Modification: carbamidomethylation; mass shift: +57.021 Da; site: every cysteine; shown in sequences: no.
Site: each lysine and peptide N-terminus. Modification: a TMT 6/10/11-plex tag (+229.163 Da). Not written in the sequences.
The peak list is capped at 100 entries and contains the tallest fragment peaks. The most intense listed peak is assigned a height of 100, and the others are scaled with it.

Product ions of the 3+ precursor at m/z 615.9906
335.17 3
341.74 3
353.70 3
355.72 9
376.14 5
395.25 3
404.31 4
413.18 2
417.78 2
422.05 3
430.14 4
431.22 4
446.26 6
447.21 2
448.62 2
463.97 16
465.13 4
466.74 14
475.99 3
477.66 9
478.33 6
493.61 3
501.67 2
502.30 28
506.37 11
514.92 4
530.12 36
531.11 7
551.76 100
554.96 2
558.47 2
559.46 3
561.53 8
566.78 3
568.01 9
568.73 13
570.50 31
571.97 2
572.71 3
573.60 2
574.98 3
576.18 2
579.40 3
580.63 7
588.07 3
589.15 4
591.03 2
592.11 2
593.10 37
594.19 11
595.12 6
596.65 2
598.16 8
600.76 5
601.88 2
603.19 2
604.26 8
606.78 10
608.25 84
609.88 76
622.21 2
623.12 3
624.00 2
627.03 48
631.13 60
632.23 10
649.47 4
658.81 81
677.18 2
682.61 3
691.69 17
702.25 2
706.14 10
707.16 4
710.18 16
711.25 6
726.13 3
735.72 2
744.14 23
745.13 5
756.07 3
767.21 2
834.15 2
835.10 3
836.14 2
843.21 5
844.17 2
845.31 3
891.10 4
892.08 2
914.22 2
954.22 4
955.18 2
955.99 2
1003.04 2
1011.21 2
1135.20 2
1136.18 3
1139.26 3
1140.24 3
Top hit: QGDMSLAAVLTPEER
P(correct): 99%
Monoisotopic mass: 1844.9505 Da
Error: -0.3 ppm
Bonds covered: 5 of 14
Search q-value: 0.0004
Organism: Mus musculus
Ion assignments:
466.74 → b7^2
502.30 → b8^2
530.12 → y4 or b3
551.76 → b9^2
593.10 → y11^2
608.25 → b10^2
609.88 → p-18^3
631.13 → y5
632.23 → y5 M+1
658.81 → y12^2 or b11^2
744.14 → y6
745.13 → y6 M+1

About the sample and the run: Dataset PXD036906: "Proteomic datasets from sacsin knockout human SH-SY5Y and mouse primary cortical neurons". Sample organism: Mus musculus. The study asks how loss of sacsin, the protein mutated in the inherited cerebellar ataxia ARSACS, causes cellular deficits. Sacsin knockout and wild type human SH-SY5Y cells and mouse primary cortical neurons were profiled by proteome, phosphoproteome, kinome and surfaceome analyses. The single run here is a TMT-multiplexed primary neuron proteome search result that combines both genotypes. Protease: trypsin. Method used for fragmentation: CID. Fragment masses are of low resolution, good to about 0.5 m/z.